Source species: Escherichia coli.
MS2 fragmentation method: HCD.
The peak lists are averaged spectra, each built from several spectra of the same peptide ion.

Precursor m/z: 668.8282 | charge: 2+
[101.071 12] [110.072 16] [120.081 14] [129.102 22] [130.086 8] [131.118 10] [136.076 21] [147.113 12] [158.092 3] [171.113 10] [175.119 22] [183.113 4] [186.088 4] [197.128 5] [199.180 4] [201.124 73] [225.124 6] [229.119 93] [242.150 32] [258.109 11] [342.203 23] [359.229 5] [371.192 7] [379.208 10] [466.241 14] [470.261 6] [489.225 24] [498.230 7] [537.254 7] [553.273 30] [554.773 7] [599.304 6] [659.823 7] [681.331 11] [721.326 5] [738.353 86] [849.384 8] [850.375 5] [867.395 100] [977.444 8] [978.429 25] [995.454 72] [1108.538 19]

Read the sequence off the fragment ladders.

With a charge of 2+, the precursor at m/z 668.8282 amounts to 1335.642 Da as a neutral molecule.

The y series goes from the C-terminus, and its starting value is water plus a proton (19.018):
y1 175.119: +156.101 = R
y3 379.208: +204.089 = a gap that may be F + G (this step gives no order)
y4 466.241: +87.033 = S
y5 553.273: +87.032 = S
y6 681.331: +128.058 = Q
y7 738.353: +57.022 = G
y8 867.395: +129.042 = E
y9 995.454: +128.059 = Q
y10 1108.538: +113.084 = L/I
MH+ - last y ion: 228.11 = a gap that may be D + L/I, or E + V, or M + P (this step gives no order)

Reading from the N-terminal end, the b series starts at a proton (1.007):
b2 229.119: +228.112 = a gap that may be D + L/I, or E + V, or M + P (this step gives no order)
b3 342.203: +113.084 = L/I
b4 470.261: +128.058 = Q
b5 599.304: +129.043 = E

Reading, N- to C-terminus: [228.112 Da]LQEGQSS[204.089 Da]R (unresolved stretches are given as masses). Any L could be I.

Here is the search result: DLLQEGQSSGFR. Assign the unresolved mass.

Gap 228.112 -> DL (228.111)
Gap 204.089 -> GF (204.090)
The whole peptide comes to 1335.642 Da, against 1335.642 measured.

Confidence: firm
Labelled peaks:
| m/z | ion |
|---|---|
| 867.395 | y8 |
| 229.119 | b2 |
| 738.353 | y7 |
| 201.124 | a2 |
| 995.454 | y9 |
| 242.150 | LQ internal |
| 553.273 | y5 |
| 978.429 | y9-NH3 |
| 489.225 | y9-H2O++ |
| 342.203 | b3 |
| 175.119 | y1 |
| 1108.538 | y10 |
| 120.081 | immonium F |
| 466.241 | y4 |
| 101.071 | immonium Q |
| 681.331 | y6 |
| 258.109 | QE internal |
| 379.208 | y3 |
| 849.384 | y8-H2O |
| 977.444 | y9-H2O |
| 498.230 | y9++ |
| 554.773 | y10++ |
| 371.192 | LQE internal |
| 659.823 | p-H2O++ |
| 599.304 | b5 |
| 470.261 | b4 |
| 850.375 | y8-NH3 |
| 721.326 | y7-NH3 |
| 186.088 | GQ internal |
| 158.092 | y1-NH3 |